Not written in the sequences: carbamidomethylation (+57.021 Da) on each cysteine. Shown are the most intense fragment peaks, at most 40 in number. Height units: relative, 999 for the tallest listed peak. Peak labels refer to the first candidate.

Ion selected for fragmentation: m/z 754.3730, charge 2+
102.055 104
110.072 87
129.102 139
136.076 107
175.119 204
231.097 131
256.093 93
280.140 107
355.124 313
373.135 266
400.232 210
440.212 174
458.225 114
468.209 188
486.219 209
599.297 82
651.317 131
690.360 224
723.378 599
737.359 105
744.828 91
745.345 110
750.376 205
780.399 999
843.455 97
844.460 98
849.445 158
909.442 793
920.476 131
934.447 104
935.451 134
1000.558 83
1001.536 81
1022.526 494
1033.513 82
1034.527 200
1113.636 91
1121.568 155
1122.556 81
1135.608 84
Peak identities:
a1	102.055
y1	175.119
a2	231.097
b3-H2O	355.124
b3	373.135
y3	400.232
a4	458.225
b4-H2O	468.209
b4	486.219
b5	599.297
y6	723.378
y7	780.399
y8	909.442
y9	1022.526
y10	1135.608
Suggested sequence: EENLLEGPPEPQR - 0.99
Elemental formula: C64H102N18O24
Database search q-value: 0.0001
Source protein: SMODS-associated and fused to various effectors domain-containing protein (RL2182, Q1MH92)
Species: Rhizobium johnstonii

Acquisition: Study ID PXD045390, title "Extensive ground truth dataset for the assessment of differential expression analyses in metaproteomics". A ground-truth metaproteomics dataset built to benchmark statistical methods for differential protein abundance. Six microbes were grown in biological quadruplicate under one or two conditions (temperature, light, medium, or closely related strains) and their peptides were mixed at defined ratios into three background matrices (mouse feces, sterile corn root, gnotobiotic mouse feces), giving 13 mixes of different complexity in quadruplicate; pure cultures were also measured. Digestion: trypsin. The fragmentation method was HCD, and the measurements were made on Orbitrap Exploris 480.